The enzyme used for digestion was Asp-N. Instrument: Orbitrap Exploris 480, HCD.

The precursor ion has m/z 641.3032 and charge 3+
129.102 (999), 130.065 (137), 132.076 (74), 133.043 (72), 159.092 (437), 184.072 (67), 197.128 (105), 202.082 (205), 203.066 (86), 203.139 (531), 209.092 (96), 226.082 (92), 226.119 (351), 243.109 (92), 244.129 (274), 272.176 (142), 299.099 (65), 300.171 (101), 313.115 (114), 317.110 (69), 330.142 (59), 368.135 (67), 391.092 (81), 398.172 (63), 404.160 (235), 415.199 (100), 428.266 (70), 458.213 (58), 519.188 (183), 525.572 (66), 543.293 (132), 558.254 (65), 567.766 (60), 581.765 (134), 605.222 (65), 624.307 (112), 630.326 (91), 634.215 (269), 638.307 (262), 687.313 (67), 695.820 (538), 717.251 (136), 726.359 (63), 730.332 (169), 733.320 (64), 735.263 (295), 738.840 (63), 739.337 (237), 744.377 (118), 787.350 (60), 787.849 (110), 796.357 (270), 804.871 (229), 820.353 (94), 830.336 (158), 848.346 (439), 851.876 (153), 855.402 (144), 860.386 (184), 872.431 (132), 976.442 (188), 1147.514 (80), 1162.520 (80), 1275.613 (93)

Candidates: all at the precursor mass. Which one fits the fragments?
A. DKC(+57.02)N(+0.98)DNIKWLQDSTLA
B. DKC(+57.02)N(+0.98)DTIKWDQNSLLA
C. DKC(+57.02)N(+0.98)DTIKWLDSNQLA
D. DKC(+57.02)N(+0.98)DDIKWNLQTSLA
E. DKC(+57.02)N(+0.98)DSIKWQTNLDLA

Select C (DKC(+57.02)N(+0.98)DTIKWLDSNQLA). The number of matched b and y ions is 6 for A, 12 for B, 17 for C, 6 for D and 6 for E.

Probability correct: 99%
Ion assignments: y2 = 203.139 | b2 = 244.129 | b3 = 404.160 | b4 = 519.188 | b5 = 634.215 | b6 = 735.263 | b6²⁺ = 368.135 | b7 = 848.346 | b8 = 976.442 | b9 = 1162.520 | b9²⁺ = 581.765 | b10 = 1275.613 | b10²⁺ = 638.307 | b11²⁺ = 695.820 | b12²⁺ = 739.337 | b13²⁺ = 796.357 | b14²⁺ = 860.386 | b2-H2O = 226.119 | b6-H2O = 717.251 | b7-H2O = 830.336 | b11-NH3²⁺ = 687.313 | b12-H2O²⁺ = 730.332 | b13-H2O²⁺ = 787.350 | b13-NH3²⁺ = 787.849 | b14-NH3²⁺ = 851.876 | a7 = 820.353 | internal SN-H2O = 184.072 | internal SN = 202.082 | internal DS = 203.066 | internal NQ = 243.109 | internal WL-CO = 272.176 | internal DSN-H2O = 299.099 | internal WL = 300.171 | internal DSN = 317.110 | internal SNQ = 330.142 | internal C(+57.02)N(+0.98)D = 391.092 | internal WLD = 415.199 | internal IKW = 428.266 | internal KWLD = 543.293 | imm(C(cam)) = 133.043 | imm(W) = 159.092